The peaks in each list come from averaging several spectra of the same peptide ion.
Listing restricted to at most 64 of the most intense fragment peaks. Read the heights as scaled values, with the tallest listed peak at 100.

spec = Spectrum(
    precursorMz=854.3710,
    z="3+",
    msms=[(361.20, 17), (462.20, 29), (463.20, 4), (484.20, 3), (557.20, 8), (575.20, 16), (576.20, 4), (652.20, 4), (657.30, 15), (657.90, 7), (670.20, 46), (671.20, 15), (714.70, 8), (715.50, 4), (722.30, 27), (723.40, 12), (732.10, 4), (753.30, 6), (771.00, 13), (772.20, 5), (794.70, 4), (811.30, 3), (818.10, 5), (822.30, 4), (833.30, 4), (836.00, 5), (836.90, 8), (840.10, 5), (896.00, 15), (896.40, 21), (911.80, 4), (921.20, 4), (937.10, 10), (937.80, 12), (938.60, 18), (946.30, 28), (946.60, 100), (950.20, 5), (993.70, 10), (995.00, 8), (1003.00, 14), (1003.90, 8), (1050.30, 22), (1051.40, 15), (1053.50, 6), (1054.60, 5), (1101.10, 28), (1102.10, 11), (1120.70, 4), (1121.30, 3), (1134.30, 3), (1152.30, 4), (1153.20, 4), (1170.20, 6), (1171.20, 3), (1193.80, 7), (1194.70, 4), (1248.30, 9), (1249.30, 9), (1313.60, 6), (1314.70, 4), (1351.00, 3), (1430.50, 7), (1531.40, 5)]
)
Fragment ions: 361.20 = y3 +GER | 462.20 = y4 +T | 575.20 = y5 +I | 722.30 = y6 +F | 938.60 = y8 +SE | 1053.50 = y9 +D | 1313.60 = y11 +PY | 657.30 = y11++ | 714.70 = y12++ +D | 794.70 = y13++ +C[Carbamidomethyl] | 896.00 = y15++ +SD | 946.60 = y16++ +T | 1003.00 = y17++ +I | 670.20 = b7 | 1248.30 = b12 | 1101.10 = b20++ | 833.30 = y7-H2O | 652.20 = b7-H2O | 753.30 = b8-H2O | 937.80 = y16-NH3++ or y16-H2O++ | 993.70 = b18++ or y17-H2O++ | 1050.30 = b19++ or y18-H2O++ | 463.20 = y4 isotope | 576.20 = y5 isotope | 671.20 = b7 isotope | 723.40 = y6 isotope | 1249.30 = b12 isotope | 1314.70 = y11 isotope
Match: ADAADLITSDC[Carbamidomethyl]DPYDSEFITGER - 0.99
Modifications: carbamidomethylation on C11; Elemental formula: C107H161N27O44S; Theoretical neutral mass: 2560.0911 Da; Explained intensity: 65%; Cleavages seen: 12 of 22; Taxon: Escherichia coli; Order not fixed by the main ion series: A1-L6, S9-D10, P13-Y14, S16-E17, G21-R23

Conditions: The sample was prepared from Escherichia coli. Peptides were fragmented with CID. Fragment masses are of low resolution, good to about 0.5 m/z.